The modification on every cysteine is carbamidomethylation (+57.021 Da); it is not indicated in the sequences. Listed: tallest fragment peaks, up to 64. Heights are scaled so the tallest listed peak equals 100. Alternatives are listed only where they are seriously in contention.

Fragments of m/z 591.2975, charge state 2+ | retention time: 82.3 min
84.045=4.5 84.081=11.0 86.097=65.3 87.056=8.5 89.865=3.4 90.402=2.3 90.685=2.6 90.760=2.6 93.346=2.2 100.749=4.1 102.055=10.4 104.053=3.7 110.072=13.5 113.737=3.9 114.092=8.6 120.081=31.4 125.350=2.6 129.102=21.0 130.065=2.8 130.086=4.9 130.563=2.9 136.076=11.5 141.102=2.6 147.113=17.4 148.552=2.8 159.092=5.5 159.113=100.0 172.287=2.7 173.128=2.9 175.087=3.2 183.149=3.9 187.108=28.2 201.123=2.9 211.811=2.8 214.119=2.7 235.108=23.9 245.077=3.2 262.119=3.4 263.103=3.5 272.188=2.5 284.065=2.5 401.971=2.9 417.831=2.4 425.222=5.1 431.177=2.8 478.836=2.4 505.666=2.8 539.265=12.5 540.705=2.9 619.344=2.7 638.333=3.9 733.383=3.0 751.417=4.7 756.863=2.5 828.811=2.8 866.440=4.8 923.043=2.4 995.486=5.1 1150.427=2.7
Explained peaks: 147.11 (y1) | 425.22 (y3) | 539.27 (y4) | 638.33 (y5) | 751.42 (y6) | 866.44 (y7) | 995.49 (y8) | 187.11 (b2) | 431.18 (b4) | 129.10 (y1-H2O) | 130.09 (y1-NH3) | 159.11 (a2) | 214.12 (int VN) | 245.08 (int ED) | 262.12 (int NF) | 84.05 (imm E-H2O) | 84.08 (imm K-NH3) | 86.10 (imm L/I) | 87.06 (imm N) | 102.06 (imm E) | 104.05 (imm M) | 120.08 (imm F)
Candidates: {"SVEDIVNFMK": 0.99}
Elemental formula: C52H84N12O17S
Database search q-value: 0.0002
Stretches of unproven order: S1-V2, F8-M9

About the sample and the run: Proteins were subjected to digestion with trypsin. Spectrometer: Q Exactive.